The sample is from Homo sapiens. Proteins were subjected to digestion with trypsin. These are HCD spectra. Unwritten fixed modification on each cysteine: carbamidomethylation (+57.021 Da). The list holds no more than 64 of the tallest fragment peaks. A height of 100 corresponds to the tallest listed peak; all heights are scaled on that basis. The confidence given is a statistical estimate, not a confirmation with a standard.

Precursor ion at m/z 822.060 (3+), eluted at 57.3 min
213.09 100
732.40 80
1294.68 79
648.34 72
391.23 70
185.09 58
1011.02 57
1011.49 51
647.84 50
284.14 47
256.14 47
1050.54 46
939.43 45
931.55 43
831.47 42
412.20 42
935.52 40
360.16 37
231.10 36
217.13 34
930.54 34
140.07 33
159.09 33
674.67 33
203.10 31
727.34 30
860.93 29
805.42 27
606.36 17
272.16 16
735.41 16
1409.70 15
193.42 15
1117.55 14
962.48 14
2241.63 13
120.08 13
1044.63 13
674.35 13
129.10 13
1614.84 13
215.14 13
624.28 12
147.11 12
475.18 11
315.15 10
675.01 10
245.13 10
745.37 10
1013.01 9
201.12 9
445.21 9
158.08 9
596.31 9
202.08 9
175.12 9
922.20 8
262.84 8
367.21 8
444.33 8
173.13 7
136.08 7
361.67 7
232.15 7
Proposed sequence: ETPDPWQSLDPFDSLESKPFK via the M+1 peak
Match confidence: good
Modifications: none
Formula: C113H163N25O37
Monoisotopic mass: 2462.1642 Da
Matched intensity: 59%
Taxon: Homo sapiens
Neutral mass: 2463.158 Da (M+1 peak)
Stretches of unproven order: E1-T2, P3-P5, W6-Q7, S8-L9, P11-F12, S14-L15, S17-K18, P19-F20
Peak annotations: 120.08 imm F, 129.10 y1-H2O+, 147.11 y1+, 159.09 imm W, 173.13 internal-SL-CO, 201.12 internal-SL, 203.10 a2+, 213.09 b2-H2O+, 217.13 internal-PF-CO, 231.10 b2+, 245.13 internal-PF, 256.14 internal-PW-CO, 284.14 internal-PW, 315.15 internal-WQ, 360.16 internal-DPF, 391.23 y3+, 412.20 internal-PWQ, 475.18 internal-DPFD, 606.36 y5+, 624.28 internal-PDPWQ, 647.84 y11++, 648.34 y11++ 13C, 727.34 internal-PWQSLD, 735.41 y6+, 805.42 y14++, 860.93 y15-NH3++, 935.52 y8+, 962.48 y16++, 1050.54 y9+, 1294.68 y11+, 1409.70 y12+